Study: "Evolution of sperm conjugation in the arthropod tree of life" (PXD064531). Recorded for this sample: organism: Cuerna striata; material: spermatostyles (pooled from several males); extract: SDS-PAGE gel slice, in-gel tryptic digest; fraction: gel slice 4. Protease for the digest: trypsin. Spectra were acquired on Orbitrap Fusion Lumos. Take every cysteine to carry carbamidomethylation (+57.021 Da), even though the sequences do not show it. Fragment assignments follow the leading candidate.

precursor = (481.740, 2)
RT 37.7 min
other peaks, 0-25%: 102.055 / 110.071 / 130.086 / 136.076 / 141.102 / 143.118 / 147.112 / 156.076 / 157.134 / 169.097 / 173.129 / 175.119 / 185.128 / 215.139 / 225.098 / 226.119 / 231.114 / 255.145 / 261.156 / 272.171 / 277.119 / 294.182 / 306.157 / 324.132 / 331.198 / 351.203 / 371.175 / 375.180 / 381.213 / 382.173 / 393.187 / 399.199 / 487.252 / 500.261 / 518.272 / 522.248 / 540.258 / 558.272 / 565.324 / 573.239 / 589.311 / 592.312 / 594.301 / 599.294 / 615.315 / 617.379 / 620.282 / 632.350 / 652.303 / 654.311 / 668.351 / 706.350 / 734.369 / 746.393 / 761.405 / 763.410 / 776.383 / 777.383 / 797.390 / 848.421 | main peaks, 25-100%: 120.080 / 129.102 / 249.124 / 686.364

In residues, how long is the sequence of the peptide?
It contains 8 residues.

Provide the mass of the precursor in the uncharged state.
M = (m/z − 1.00728) × 2 = 961.465 Da.

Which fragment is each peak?
y6 686.364
a2 249.124
imm. F 120.080
y1-H2O 129.102
y4 518.272
y1 147.112
y5 589.311
imm. H 110.071
b2 277.119
y6-H2O 668.351
y3 381.213
y1-NH3 130.086
imm. E 102.055
internal-PAH 306.157
internal-PAHS 393.187
internal-PAHSF 540.258
internal-HS 225.098
y7-H2O++ 399.199
y4-H2O 500.261
y2 294.182
y7-H2O 797.390
internal-PA 169.097
internal-PA-CO 141.102

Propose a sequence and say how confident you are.
FEPAHSFK
Probability: 99%

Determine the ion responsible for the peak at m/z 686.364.
Ion y6 is the peak at m/z 686.364: the last 6 residues (PAHSFK), charge 1+.

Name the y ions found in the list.
y1, y2, y3, y4, y5 and y6.